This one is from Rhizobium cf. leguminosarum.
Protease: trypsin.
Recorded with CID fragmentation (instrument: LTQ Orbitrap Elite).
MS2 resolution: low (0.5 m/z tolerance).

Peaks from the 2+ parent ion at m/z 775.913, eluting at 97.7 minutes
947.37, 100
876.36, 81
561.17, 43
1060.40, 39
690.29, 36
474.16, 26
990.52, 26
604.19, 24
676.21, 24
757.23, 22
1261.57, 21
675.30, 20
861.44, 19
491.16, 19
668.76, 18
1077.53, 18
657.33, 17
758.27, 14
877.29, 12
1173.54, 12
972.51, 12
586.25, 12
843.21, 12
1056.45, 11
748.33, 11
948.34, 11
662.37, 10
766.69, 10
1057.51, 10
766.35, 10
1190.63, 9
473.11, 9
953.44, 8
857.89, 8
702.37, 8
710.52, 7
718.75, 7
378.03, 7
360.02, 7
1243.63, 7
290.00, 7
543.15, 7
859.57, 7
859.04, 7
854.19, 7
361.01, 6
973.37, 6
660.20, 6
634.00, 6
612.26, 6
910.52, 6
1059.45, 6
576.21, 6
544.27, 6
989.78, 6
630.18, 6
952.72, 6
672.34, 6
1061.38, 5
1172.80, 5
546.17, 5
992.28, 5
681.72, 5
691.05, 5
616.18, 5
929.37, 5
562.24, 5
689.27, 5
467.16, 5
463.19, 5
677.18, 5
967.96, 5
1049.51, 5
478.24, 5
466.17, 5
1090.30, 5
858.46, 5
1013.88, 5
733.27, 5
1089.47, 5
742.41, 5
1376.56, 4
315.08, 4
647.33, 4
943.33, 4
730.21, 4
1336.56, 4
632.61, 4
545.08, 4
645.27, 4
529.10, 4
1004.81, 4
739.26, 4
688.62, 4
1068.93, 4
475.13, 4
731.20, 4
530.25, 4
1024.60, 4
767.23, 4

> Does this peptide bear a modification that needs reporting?
Modifications to report: none.

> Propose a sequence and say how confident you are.
LTYLIAWESLADR
Confidence in the match: 99%

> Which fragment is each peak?
ion	m/z
y2 +DR	290.00
y4 +LA	474.16
y5 +S	561.17
y6 +E	690.29
y7 +W	876.36
y8 +A	947.37
y9 +I	1060.40
y10 +L	1173.54
y11 +Y	1336.56
y11++	668.76
b3 +LTY	378.03
b4 +L	491.16
b5 +I	604.19
b6 +A	675.30
b7 +W	861.44
b8 +E	990.52
b9 +S	1077.53
b10 +L	1190.63
b11 +A	1261.57
b12 +D	1376.56
y6-H2O	672.34
y8-H2O	929.37
b3-H2O	360.02
b4-H2O	473.11
b5-H2O	586.25
b6-H2O	657.33
b8-H2O	972.51
b9-H2O	1059.45
b11-H2O	1243.63
a4	463.19
a5	576.21
a6	647.33
a9	1049.51
prec-H2O++	766.69
y4 13C	475.13
y5 13C	562.24
y7 13C	877.29
y8 13C	948.34
b8-H2O 13C	973.37
y9 13C	1061.38